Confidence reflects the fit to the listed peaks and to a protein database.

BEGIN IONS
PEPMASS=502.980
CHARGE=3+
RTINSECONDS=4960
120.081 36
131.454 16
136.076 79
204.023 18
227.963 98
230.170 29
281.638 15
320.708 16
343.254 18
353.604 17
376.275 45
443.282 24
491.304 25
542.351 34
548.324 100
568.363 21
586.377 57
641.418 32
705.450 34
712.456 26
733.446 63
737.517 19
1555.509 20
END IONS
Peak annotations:
- 376.275: y1 +K[TMT6plex]
- 491.304: y2 +D
- 548.324: y3 +G
- 343.254: b1 +[TMT6plex]-I
- 586.377: b4 +VGS
- 733.446: b5 +F
- 568.363: b4-18
- 705.450: a5
- 120.081: immonium F
- 230.170: cleaved tag
Rank 1: [TMT6plex]-IVGSFLIGDK[TMT6plex]
Conf.: high, 99%
Calculated monoisotopic mass: 1505.9223 Da
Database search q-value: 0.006
Source protein: GM14349p (anon-WO0153538.36, Q9VAC1)
Position in protein: 305-314
Taxon: Drosophila melanogaster
Observed mass: 1505.918 Da

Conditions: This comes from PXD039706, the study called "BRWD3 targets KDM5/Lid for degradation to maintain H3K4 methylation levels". Taxon: Drosophila melanogaster. Recorded for this sample: material: embryos; time: 18-24 h after egg laying; extract: anti-HA immunoprecipitation; mixed conditions: BRWD3-HA IP and Oregon-R control IP, 3 replicates each. Proteins were digested with trypsin. Fragment spectra were generated by HCD and measured on Orbitrap Fusion.